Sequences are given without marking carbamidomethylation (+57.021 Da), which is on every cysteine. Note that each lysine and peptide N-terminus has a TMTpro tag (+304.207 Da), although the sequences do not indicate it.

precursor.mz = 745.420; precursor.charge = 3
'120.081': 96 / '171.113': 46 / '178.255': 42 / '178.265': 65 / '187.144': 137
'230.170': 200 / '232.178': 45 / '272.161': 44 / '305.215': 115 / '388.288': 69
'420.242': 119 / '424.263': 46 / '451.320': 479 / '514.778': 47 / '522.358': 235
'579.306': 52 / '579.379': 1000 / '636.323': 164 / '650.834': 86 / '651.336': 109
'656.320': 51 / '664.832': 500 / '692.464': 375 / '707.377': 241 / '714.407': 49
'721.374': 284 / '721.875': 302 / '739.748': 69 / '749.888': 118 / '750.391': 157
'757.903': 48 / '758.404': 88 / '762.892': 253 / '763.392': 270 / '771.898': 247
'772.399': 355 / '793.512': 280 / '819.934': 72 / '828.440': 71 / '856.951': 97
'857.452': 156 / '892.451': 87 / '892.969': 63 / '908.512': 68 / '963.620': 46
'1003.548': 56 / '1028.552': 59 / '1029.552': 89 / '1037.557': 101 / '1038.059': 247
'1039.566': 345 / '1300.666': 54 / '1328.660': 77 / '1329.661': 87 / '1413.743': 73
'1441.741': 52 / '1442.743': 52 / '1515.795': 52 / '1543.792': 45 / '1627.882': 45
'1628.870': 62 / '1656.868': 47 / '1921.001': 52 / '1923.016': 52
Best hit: DREGFFTNGLTLGAK
Match confidence: 99%
Modifications: only the fixed ones
Chemical formula: C88[13C]14H162N22[15N]4O29
Calculated mass: 2233.2352 Da
Explained intensity: 68%
Backbone bonds with an ion: 9 of 14
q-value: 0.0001
Protein: Profilin-2 (Pfn2, Q9JJV2)
Organism: Mus musculus
Stretches of unproven order: R2-T7
Fragment annotation:
'120.081': 96 = imm F / '171.113': 46 = int GL / '178.255': 42 = n/a / '178.265': 65 = n/a / '187.144': 137 = n/a
'230.170': 200 = n/a / '232.178': 45 = n/a / '272.161': 44 = int GLT / '305.215': 115 = whole tag / '388.288': 69 = n/a
'420.242': 119 = b1 / '424.263': 46 = n/a / '451.320': 479 = y1 / '514.778': 47 = n/a / '522.358': 235 = y2
'579.306': 52 = b7^2+ / '579.379': 1000 = y3 / '636.323': 164 = b8^2+ / '650.834': 86 = n/a / '651.336': 109 = n/a
'656.320': 51 = b9-17^2+ / '664.832': 500 = b9^2+ / '692.464': 375 = y4 / '707.377': 241 = n/a / '714.407': 49 = n/a
'721.374': 284 = b10^2+ / '721.875': 302 = b10^2+ M+1 / '739.748': 69 = precursor-17^3+ / '749.888': 118 = n/a / '750.391': 157 = n/a
'757.903': 48 = n/a / '758.404': 88 = n/a / '762.892': 253 = b11-18^2+ / '763.392': 270 = b11-17^2+ / '771.898': 247 = b11^2+
'772.399': 355 = b11^2+ M+1 / '793.512': 280 = y5 / '819.934': 72 = b12-17^2+ / '828.440': 71 = b12^2+ / '856.951': 97 = b13^2+
'857.452': 156 = b13^2+ M+1 / '892.451': 87 = b5-17 / '892.969': 63 = n/a / '908.512': 68 = n/a / '963.620': 46 = y7
'1003.548': 56 = n/a / '1028.552': 59 = n/a / '1029.552': 89 = n/a / '1037.557': 101 = n/a / '1038.059': 247 = n/a
'1039.566': 345 = n/a / '1300.666': 54 = a9 / '1328.660': 77 = b9 / '1329.661': 87 = b9 M+1 / '1413.743': 73 = a10
'1441.741': 52 = b10 / '1442.743': 52 = b10 M+1 / '1515.795': 52 = n/a / '1543.792': 45 = n/a / '1627.882': 45 = n/a
'1628.870': 62 = n/a / '1656.868': 47 = n/a / '1921.001': 52 = n/a / '1923.016': 52 = n/a

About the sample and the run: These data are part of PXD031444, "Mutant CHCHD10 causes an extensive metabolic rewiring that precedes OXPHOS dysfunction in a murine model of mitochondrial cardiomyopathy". The sample was prepared from Mus musculus. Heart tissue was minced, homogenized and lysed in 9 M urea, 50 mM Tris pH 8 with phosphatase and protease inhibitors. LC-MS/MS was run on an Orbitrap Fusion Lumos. Recorded for this sample: material: heart. The digest was prepared with trypsin. Peptides were fragmented with HCD and the spectra were recorded on Orbitrap Fusion Lumos.